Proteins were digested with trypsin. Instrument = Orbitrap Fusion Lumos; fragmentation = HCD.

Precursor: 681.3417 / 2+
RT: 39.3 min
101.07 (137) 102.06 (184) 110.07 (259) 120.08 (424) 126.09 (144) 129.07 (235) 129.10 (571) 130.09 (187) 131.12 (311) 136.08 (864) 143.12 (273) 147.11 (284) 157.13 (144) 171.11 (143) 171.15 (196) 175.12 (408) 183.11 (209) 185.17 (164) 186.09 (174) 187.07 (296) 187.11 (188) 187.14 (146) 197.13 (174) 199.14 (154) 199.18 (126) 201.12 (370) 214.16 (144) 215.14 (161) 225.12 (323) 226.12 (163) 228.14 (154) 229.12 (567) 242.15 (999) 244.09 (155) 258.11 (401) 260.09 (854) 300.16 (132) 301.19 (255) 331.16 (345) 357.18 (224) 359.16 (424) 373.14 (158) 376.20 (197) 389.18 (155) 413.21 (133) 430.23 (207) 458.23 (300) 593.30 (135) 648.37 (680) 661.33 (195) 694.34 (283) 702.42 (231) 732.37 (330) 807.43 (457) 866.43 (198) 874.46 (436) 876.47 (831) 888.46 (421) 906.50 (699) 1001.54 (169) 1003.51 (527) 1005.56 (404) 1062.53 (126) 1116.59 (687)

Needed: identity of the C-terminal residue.
It is lysine (K).

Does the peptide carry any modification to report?
None.

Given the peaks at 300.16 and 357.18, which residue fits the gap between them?
It works out to 57.02, which fits glycine (G) (residue mass 57.02).

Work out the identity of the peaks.
147.11: y1
648.37: y5
876.47: y7
1062.53: y9
229.12: b2
300.16: b3
357.18: b4
129.10: y1-H2O
130.09: y1-NH3
201.12: a2
244.09: DAG internal
258.11: AGE internal
373.14: DAGE internal
389.18: PQY internal
101.07: immonium Q
102.06: immonium E
136.08: immonium Y

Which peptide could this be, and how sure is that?
  LDAGEPMPQYLK [very high]